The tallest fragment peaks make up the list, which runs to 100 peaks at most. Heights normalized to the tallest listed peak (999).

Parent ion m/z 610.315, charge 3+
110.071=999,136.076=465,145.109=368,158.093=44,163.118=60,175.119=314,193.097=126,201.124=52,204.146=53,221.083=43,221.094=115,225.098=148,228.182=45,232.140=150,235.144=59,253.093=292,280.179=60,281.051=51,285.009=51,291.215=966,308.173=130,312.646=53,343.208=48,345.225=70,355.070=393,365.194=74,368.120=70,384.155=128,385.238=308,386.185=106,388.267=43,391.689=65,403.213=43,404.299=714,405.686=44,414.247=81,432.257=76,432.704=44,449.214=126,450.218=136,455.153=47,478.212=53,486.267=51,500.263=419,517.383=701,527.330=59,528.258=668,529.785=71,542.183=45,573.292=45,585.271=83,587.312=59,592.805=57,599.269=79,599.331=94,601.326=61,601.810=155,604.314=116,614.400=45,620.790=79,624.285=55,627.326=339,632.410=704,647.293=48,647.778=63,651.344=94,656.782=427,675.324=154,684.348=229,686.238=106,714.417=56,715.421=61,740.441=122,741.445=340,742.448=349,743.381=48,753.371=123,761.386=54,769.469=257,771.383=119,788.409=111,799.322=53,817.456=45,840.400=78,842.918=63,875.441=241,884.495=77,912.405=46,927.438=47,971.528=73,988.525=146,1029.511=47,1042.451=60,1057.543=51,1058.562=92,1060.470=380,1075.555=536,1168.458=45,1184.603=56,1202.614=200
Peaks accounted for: 291.215 -> y(1)+, 404.299 -> y(2)+, 517.383 -> y(3)+, 632.410 -> y(4)+, 769.469 -> y(5)+, 385.238 -> y(5)++, 884.495 -> y(6)+, 971.528 -> y(7)+, 486.267 -> y(7)++, 1058.562 -> y(8)+, 529.785 -> y(8)++, 1202.614 -> y(10)+, 601.810 -> y(10)++, 651.344 -> y(11)++, 761.386 -> y(13)++, 308.173 -> b(1)+, 365.194 -> b(2)+, 528.258 -> b(3)+, 627.326 -> b(4)+, 684.348 -> b(5)+, 771.383 -> b(6)+, 1060.470 -> b(9)+, 599.269 -> b(10)++, 656.782 -> b(11)++, 614.400 -> y(4)-H2O+, 1184.603 -> y(10)-H2O+, 592.805 -> y(10)-H2O++, 753.371 -> b(6)-H2O+, 840.400 -> b(7)-H2O+, 927.438 -> b(8)-H2O+, 1042.451 -> b(9)-H2O+, 647.778 -> b(11)-H2O++, 280.179 -> a(1)+, 500.263 -> a(3)+, 599.331 -> a(4)+, 743.381 -> a(6)+, 604.314 -> precursor-H2O+++, 193.097 -> GY-CO internal, 221.094 -> GY internal, 225.098 -> DH-CO internal, 253.093 -> DH internal, 368.120 -> DHD internal, 455.153 -> SDHD internal, 110.071 -> Imm-H, 136.076 -> Imm-Y, 145.109 -> cleaved tag
Candidates:
1. (itraq4)-YGYVGSSSDHDLLK(itraq4) (prob. 99%)
Mods: an iTRAQ 4-plex tag on the N-terminus and an iTRAQ 4-plex tag on K14
Molecular formula: C76[13C]6H125N19[15N]2O26
Share of listed intensity explained: 66%
Bond coverage: 13 of 13
Measured neutral mass: 1827.923 Da
Residues the ladder does not order: none

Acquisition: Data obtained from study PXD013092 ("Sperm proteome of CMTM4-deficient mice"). The sample analysed here came from Mus musculus. Sample details: material: sperm; itraq mix: Cmtm4 knockout and wild type. The digestion used trypsin. Acquired on Q Exactive.